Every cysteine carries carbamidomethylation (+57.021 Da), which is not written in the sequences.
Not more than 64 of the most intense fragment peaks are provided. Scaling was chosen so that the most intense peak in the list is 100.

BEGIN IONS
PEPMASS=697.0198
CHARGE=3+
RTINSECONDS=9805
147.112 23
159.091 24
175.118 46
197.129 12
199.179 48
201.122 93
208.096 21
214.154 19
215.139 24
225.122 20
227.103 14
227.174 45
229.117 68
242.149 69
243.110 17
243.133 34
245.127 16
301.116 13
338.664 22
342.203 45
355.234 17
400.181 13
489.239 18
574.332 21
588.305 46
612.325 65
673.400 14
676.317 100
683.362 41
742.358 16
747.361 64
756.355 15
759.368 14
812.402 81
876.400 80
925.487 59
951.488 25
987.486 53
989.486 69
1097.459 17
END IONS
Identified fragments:
175.118	y1
676.317	y5
338.664	y5^2+
747.361	y6
876.400	y7
989.486	y8
229.117	b2
342.203	b3
489.239	b4
588.305	b5
987.486	b9
612.325	y5-CH4SO
683.362	y6-CH4SO
812.402	y7-CH4SO
925.487	y8-CH4SO
201.122	a2
199.179	int. IL-CO
215.139	int. EI-CO
225.122	int. EI-H2O
227.174	int. IL
243.133	int. EI
301.116	int. GNE
400.181	int. VGNE
159.091	imm(W)
Putative peptide: DILM[Oxidation]VVGNEIIEAPM[Oxidation]AWR 99%
Modifications: oxidation on M4 and oxidation on M15
Molecular formula: C92H149N23O28S2
Monoisotopic mass: 2088.0384 Da
Share of listed intensity explained: 78%
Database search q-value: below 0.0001
Protein: Glycine amidinotransferase, mitochondrial (Gatm, Q9D964)
Organism: Mus musculus
Observed mass: 2088.038 Da

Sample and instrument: Sample organism: Mus musculus. The digestion used trypsin. Instrument used: Q Exactive. Fragmentation used: HCD.